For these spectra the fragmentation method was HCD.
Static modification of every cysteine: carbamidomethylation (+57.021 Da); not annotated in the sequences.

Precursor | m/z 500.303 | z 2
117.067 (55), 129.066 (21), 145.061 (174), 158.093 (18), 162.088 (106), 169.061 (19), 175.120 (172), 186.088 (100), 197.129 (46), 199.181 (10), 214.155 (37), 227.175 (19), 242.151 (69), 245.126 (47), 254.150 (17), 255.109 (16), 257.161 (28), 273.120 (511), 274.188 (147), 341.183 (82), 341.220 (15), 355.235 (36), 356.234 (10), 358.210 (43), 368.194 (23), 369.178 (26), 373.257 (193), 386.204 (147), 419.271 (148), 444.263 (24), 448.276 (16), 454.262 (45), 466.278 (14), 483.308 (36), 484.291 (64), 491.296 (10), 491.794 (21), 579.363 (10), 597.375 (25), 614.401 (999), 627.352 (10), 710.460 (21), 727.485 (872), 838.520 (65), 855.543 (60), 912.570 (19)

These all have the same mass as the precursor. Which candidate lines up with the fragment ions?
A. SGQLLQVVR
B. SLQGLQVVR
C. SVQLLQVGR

Candidate A. Looking at matched b and y ions, we get 11 for A, 7 for B and 2 for C.

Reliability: secure
Annotation: y1 (175.120); y2 (274.188); y3 (373.257); y5 (614.401); y6 (727.485); y7 (855.543); y8 (912.570); b2 (145.061); b3 (273.120); b4 (386.204); b6 (627.352); y1-NH3 (158.093); y2-NH3 (257.161); y3-NH3 (356.234); y4-H2O (483.308); y4-NH3 (484.291); y5-NH3 (597.375); y6-NH3 (710.460); y7-NH3 (838.520); y8-NH3++ (448.276); b3-H2O (255.109); b4-H2O (368.194); b4-NH3 (369.178); a2 (117.067); a3 (245.126); a4 (358.210); parent-H2O++ (491.296); parent-NH3++ (491.794); internal-GQ (186.088); internal-LL-CO (199.181); internal-QL-CO (214.155); internal-LL (227.175); internal-QL (242.151); internal-LQV (341.220); internal-QLL (355.235)